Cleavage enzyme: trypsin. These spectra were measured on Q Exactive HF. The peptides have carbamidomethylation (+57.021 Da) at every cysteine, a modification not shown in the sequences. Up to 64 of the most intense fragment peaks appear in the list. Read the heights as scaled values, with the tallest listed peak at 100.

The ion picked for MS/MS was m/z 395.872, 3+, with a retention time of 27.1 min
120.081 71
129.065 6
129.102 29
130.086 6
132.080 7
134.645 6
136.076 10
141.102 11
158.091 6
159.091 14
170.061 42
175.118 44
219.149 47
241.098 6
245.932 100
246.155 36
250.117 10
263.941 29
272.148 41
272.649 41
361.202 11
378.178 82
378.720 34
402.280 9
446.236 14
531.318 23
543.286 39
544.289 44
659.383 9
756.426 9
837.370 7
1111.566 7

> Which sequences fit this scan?
#1 WAGDPQEVKR - almost certain, 99%

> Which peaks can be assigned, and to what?
158.091 y1-17; 159.091 immonium W; 175.118 y1; 378.720 y6^2; 402.280 y3; 531.318 y4; 659.383 y5; 756.426 y6

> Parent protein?
2-5A-dependent ribonuclease (RNASEL, Q05823), residues 510 to 519.

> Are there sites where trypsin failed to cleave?
The chain stayed uncut after K9, which makes 1.

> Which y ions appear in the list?
y1, y3, y4, y5 and y6.